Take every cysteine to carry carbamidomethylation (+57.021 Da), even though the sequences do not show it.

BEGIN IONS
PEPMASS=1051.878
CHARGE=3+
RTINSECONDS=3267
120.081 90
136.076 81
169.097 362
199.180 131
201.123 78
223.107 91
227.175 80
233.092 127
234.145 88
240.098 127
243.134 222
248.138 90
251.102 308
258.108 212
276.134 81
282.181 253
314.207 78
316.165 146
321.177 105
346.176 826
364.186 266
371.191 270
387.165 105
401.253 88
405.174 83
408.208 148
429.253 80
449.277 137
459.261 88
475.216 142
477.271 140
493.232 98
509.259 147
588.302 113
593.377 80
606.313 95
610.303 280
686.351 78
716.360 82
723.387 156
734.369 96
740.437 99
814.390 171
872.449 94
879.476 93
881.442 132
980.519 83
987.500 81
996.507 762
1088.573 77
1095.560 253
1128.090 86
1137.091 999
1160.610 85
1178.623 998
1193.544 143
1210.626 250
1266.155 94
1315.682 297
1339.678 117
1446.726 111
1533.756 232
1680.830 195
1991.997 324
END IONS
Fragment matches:
y2 234.145
y3 321.177
y4 408.208
y5 509.259
y6 610.303
y7 723.387
y9 879.476
y10 980.519
y12 1178.623
y13 1315.682
y14 1446.726
y15 1533.756
y16 1680.830
y19 1991.997
y19²⁺ 996.507
y21²⁺ 1088.573
y22²⁺ 1137.091
y23²⁺ 1210.626
b2 251.102
b3 364.186
b4 477.271
b5 606.313
b6 734.369
b7 881.442
y12-H2O 1160.610
y19-H2O²⁺ 987.500
y22-H2O²⁺ 1128.090
y24-NH3²⁺ 1266.155
b2-H2O 233.092
b3-H2O 346.176
b4-H2O 459.261
b5-H2O 588.302
b6-H2O 716.360
a2 223.107
a4 449.277
PA internal 169.097
II-CO internal 199.180
SI internal 201.123
II internal 227.175
EQ-H2O internal 240.098
IE internal 243.134
QF-CO internal 248.138
EQ internal 258.108
QF internal 276.134
PAL internal 282.181
SII internal 314.207
FPA internal 316.165
IEQ internal 371.191
EQF-H2O internal 387.165
EQF internal 405.174
immonium F 120.081
immonium Y 136.076
Top hit: YSIIEQFPALPTLFSMHPTTGVITTSSSK
Match probability: 0.99
Mods: none
Formula: C144H225N33O44S
Bonds covered: 21 of 28
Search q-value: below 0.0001
Protein match: Desmocollin-2 (DSC2, P33545)
Organism: Bos taurus
Order not shown by the fragments: Y1-S2, A9-L10, P11-L13, P18-T19, G21-V22, S28-K29

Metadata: The sample was sourced from Bos taurus. Sample details: strain: Holstein; material: rumen epithelium. The proteins underwent trypsin digestion. The instrument was Q Exactive HF, and the fragmentation method was HCD.